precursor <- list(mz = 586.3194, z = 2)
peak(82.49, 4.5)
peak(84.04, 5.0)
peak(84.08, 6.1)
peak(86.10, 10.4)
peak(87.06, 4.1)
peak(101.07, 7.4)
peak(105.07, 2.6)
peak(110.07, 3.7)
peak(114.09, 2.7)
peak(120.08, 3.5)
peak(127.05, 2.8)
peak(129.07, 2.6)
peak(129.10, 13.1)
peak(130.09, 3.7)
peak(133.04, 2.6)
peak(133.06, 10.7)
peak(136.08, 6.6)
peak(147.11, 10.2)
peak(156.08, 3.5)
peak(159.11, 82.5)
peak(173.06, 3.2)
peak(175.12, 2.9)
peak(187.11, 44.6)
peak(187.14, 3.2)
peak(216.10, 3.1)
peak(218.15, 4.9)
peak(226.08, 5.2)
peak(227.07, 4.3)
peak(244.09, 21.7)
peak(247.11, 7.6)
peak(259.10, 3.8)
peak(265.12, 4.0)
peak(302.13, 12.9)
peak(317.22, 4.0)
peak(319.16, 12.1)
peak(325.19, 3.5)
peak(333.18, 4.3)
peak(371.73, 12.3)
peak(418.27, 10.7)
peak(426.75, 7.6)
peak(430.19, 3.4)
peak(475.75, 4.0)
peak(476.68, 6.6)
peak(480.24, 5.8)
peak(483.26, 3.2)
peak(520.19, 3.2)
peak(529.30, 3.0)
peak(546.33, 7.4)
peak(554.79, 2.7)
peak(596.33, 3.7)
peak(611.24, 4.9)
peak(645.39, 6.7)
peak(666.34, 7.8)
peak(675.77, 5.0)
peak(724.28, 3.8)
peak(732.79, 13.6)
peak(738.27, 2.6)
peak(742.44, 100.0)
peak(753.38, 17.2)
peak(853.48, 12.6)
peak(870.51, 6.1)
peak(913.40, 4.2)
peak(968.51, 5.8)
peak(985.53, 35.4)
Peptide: SVDQPVQTGIK
Match confidence: 0.70
Other contenders: SVDQPVQTGLK (0.30)
Mass alone cannot separate the I and L versions.
Ions assigned (best match):
peak(82.49, 4.5) <?>
peak(84.04, 5.0) <imm(Q-NH3)>
peak(84.08, 6.1) <imm(K-NH3)>
peak(86.10, 10.4) <imm(L/I)>
peak(87.06, 4.1) <?>
peak(101.07, 7.4) <imm(Q)>
peak(105.07, 2.6) <?>
peak(110.07, 3.7) <?>
peak(114.09, 2.7) <?>
peak(120.08, 3.5) <?>
peak(127.05, 2.8) <?>
peak(129.07, 2.6) <?>
peak(129.10, 13.1) <y1-H2O>
peak(130.09, 3.7) <y1-NH3>
peak(133.04, 2.6) <?>
peak(133.06, 10.7) <?>
peak(136.08, 6.6) <?>
peak(147.11, 10.2) <y1>
peak(156.08, 3.5) <?>
peak(159.11, 82.5) <a2>
peak(173.06, 3.2) <?>
peak(175.12, 2.9) <?>
peak(187.11, 44.6) <b2>
peak(187.14, 3.2) <?>
peak(216.10, 3.1) <int. DQ-CO>
peak(218.15, 4.9) <?>
peak(226.08, 5.2) <?>
peak(227.07, 4.3) <?>
peak(244.09, 21.7) <int. DQ>
peak(247.11, 7.6) <?>
peak(259.10, 3.8) <?>
peak(265.12, 4.0) <?>
peak(302.13, 12.9) <b3>
peak(317.22, 4.0) <y3>
peak(319.16, 12.1) <?>
peak(325.19, 3.5) <int. QPV>
peak(333.18, 4.3) <?>
peak(371.73, 12.3) <y7++>
peak(418.27, 10.7) <y4>
peak(426.75, 7.6) <y8-H2O++>
peak(430.19, 3.4) <b4>
peak(475.75, 4.0) <?>
peak(476.68, 6.6) <?>
peak(480.24, 5.8) <?>
peak(483.26, 3.2) <int. PVQTG>
peak(520.19, 3.2) <?>
peak(529.30, 3.0) <y5-NH3>
peak(546.33, 7.4) <y5>
peak(554.79, 2.7) <?>
peak(596.33, 3.7) <int. PVQTGI>
peak(611.24, 4.9) <?>
peak(645.39, 6.7) <y6>
peak(666.34, 7.8) <?>
peak(675.77, 5.0) <?>
peak(724.28, 3.8) <?>
peak(732.79, 13.6) <?>
peak(738.27, 2.6) <?>
peak(742.44, 100.0) <y7>
peak(753.38, 17.2) <?>
peak(853.48, 12.6) <y8-NH3>
peak(870.51, 6.1) <y8>
peak(913.40, 4.2) <?>
peak(968.51, 5.8) <y9-NH3>
peak(985.53, 35.4) <y9>

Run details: Metaproteomic study of gill tissue from the lucinid clam Loripes orbiculatus collected in intertidal seagrass meadows at two sites, characterising the sulfur-oxidizing symbiont and a novel intracellular Shewanella symbiont. Twenty specimens (10 per site) were analysed. Experimental condition: organism: Loripes orbiculatus with symbionts (Candidatus Thiodiazotropha taylori, Shewanella sp.); material: gill tissue; setting: intertidal seagrass sediment. Protease for the digest: trypsin. Instrument = Q Exactive HF; fragmentation = HCD.